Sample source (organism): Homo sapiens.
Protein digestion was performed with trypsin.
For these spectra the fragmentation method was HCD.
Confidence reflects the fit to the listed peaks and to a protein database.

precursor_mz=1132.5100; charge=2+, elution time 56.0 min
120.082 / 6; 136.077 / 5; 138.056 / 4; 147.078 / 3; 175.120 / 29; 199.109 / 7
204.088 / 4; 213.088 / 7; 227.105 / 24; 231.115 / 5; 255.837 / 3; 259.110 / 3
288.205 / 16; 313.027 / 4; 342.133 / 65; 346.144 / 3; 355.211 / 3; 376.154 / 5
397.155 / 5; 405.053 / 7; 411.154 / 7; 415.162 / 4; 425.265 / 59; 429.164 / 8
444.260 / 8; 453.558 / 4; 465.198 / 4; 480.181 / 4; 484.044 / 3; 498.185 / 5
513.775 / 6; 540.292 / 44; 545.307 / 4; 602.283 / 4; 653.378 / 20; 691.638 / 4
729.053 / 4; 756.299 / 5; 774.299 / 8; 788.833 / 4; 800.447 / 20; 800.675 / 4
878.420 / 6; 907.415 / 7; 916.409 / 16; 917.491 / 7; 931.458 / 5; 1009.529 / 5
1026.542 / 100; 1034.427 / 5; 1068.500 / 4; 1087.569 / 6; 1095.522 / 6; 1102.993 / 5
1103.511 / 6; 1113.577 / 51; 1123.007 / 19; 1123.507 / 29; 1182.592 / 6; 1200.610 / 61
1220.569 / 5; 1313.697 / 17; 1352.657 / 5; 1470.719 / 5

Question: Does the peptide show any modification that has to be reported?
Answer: Yes, it carries carbamidomethylation on C8.

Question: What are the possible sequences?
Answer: QFSSPEDC[Carbamidomethyl]LSSPEFLDHIR (confidence 90%)

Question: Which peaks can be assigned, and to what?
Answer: 1026.542 y8 | 342.133 int. PED | 1200.610 y10 | 425.265 y3 | 1113.577 y9 | 540.292 y4 | 175.120 y1 | 227.105 int. PE | 653.378 y5 | 800.447 y6 | 1313.697 y11 | 288.205 y2 | 429.164 int. SPED | 774.299 b7-NH3 | 199.109 int. PE-CO | 120.082 Imm-F | 1182.592 y10-H2O | 1068.500 y18++ | 602.283 int. PEFLD | 346.144 b3-NH3 | 259.110 b2-NH3

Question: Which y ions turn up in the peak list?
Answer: y1, y2, y3, y4, y5, y6, y8, y9, y10, y11 and y18.

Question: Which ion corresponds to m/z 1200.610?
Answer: m/z 1200.610, ion y10, the last 10 residues (SSPEFLDHIR), charge 1+.